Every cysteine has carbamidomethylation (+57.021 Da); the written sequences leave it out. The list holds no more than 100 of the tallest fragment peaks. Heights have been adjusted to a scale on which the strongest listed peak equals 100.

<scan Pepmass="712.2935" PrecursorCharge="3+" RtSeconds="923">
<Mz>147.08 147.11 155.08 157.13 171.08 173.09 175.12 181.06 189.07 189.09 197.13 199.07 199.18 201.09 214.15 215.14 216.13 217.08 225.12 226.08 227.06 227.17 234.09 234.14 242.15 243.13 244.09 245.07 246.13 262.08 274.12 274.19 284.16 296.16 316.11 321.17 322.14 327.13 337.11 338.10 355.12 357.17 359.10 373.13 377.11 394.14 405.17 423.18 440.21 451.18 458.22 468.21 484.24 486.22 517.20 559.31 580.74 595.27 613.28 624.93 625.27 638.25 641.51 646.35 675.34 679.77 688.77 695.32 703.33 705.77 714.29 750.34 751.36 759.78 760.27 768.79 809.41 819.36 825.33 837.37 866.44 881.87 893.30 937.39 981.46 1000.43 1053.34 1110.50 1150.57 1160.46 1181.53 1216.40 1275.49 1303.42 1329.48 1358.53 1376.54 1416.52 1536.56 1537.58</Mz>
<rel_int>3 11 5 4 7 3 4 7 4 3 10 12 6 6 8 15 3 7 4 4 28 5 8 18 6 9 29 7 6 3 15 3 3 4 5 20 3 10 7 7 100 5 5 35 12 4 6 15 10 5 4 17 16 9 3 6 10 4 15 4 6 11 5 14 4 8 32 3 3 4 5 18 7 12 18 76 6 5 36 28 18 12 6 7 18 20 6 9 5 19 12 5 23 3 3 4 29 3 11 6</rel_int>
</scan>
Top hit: EDQLLCTDCYSHEYSSK (high, 99%)
PTMs: only the fixed ones | Theoretical neutral mass: 2133.8619 Da | Mass error: -1.5 ppm | Share of listed intensity explained: 68% | Taxon: Canis lupus
Explained peaks:
147.11 → y1+
199.18 → internal-LL-CO
214.15 → internal-QL-CO
216.13 → y2-H2O+
217.08 → a2+
227.06 → b2-H2O+
227.17 → internal-LL
234.14 → y2+
242.15 → internal-QL
244.09 → internal-DQ
245.07 → b2+
246.13 → internal-LC-CO
274.12 → internal-LC
321.17 → y3+
355.12 → b3-H2O+
357.17 → internal-DQL
359.10 → internal-CTD-H2O
373.13 → b3+
377.11 → internal-CTD
458.22 → a4+
468.21 → b4-H2O+
484.24 → y4+
486.22 → b4+
517.20 → internal-YSHE
580.74 → y9++
595.27 → y5-H2O+
613.28 → y5+
638.25 → y10++
679.77 → y11-H2O++
688.77 → y11++
750.34 → y6+
759.78 → y12-H2O++
760.27 → y12-NH3++
768.79 → y12++
819.36 → y7-H2O+
825.33 → y13++
837.37 → y7+
881.87 → y14++
1000.43 → y8+
1160.46 → y9+
1275.49 → y10+
1358.53 → y11-H2O+
1376.54 → y11+
1536.56 → y12+
Probably co-isolated: ELAEDGYSGVEVR [z=2] - y1+ 175.12, b2+ 243.13, y2+ 274.19, y5+ 559.31, y6+ 646.35, y7+ 809.41, y8+ 866.44, y9+ 981.46, y10+ 1110.50, y11+ 1181.53

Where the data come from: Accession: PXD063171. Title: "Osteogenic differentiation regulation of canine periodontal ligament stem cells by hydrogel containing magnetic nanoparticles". Sample origin: Canis lupus lupus. The protein sample was treated with trypsin for digestion. The mass spectrometer was Q Exactive.